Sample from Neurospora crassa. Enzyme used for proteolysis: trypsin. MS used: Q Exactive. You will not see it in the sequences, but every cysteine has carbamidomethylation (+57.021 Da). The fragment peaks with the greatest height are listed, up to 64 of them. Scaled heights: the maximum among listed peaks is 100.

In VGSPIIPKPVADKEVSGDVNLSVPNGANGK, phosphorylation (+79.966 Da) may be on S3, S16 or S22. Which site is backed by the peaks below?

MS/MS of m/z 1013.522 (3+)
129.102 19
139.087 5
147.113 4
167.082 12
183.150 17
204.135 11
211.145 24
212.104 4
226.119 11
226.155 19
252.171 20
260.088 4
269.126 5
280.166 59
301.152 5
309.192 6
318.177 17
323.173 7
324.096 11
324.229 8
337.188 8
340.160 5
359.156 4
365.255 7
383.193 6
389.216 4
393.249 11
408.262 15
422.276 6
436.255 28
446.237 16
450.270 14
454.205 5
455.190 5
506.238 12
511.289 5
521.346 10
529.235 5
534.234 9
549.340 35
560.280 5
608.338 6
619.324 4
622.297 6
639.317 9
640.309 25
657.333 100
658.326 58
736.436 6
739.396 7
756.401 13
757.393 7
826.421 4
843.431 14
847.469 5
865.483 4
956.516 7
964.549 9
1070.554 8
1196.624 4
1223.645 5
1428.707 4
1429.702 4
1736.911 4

Evidence: b3+ at 324.096, b5+ at 534.234 and y24++ at 1196.624. Fits S3. Does not fit S16. The assignment to S3 agrees with b3+ at 324.096, b5+ at 534.234 and y9+ at 843.431, while the assignment to S22 does not. The position is S3, as in VGS[Phospho]PIIPKPVADKEVSGDVNLSVPNGANGK.

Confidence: confident, 99%
Marked peaks: 657.333 y7+; 549.340 b6-H3PO4+; 436.255 b5-H3PO4+; 640.309 y7-NH3+; 211.145 int. PI; 129.102 a2+; 226.155 int. PK; 183.150 int. PI-CO; 318.177 y3+; 446.237 y5+; 843.431 y9+; 756.401 y8+; 506.238 a5+; 204.135 y2+; 226.119 b3-H3PO4+; 324.096 b3+; 534.234 b5+; 1070.554 y11+; 324.229 int. PII; 956.516 y10+; 323.173 b4-H3PO4+; 608.338 int. PKPVAD; 422.276 int. PKPV; 383.193 int. PVAD; 301.152 y3-NH3+; 340.160 int. PNGA; 454.205 int. PNGAN; 139.087 b2-H2O+; 511.289 int. PVADK; 269.126 int. PNG; 560.280 y6+; 1196.624 y24++; 389.216 y4+; 260.088 int. SGD; 147.113 y1+; 1736.911 b17-H2O+; 1429.702 y15+ 13C; 1428.707 y15+; 212.104 int. PN; 359.156 int. VSGD